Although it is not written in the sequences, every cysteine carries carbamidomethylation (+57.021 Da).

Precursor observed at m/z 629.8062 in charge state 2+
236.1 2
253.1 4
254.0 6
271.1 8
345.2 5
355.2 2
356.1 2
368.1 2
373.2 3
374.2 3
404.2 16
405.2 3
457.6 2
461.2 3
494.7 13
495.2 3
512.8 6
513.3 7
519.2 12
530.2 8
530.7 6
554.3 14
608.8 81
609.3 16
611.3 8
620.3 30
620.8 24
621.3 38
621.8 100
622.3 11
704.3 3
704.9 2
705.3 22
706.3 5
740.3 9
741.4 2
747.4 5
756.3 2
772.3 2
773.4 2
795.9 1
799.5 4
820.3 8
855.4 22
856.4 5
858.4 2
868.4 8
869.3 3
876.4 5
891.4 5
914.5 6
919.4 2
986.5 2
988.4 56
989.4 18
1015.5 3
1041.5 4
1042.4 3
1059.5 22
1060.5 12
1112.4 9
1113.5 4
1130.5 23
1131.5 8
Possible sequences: {"KAAPADADDWAK": 0.99}
Modified residues: none
Calculated monoisotopic mass: 1257.5990 Da
Bonds covered: 9 of 11
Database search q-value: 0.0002
Protein match: Ferredoxin (BAE27_10635, A0A1E7YSN4)
Protein's organism: Acidithiobacillus caldus
Peaks accounted for: 253.1 is b3-H2O, 254.0 is b3-NH3, 271.1 is b3, 368.1 is b4, 404.2 is y3, 405.2 is y3 isotope, 494.7 is y9^2, 519.2 is y4, 530.2 is y10^2, 554.3 is b6, 620.3 is precursor-H2O^2, 705.3 is y6, 706.3 is y6 isotope, 740.3 is b8, 741.4 is b8 isotope, 820.3 is y7, 855.4 is b9, 856.4 is b9 isotope, 891.4 is y8, 988.4 is y9, 989.4 is y9 isotope, 1059.5 is y10, 1060.5 is y10 isotope, 1112.4 is b11, 1130.5 is y11, 1131.5 is y11 isotope

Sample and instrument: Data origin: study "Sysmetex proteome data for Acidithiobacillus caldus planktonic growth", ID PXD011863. In terms of species, the sample is from Acidithiobacillus caldus. Recorded for this sample: material: planktonic cells. Proteins were proteolysed with trypsin. Analysis was carried out on LTQ Orbitrap Elite. Fragment m/z values are accurate only to about 0.5.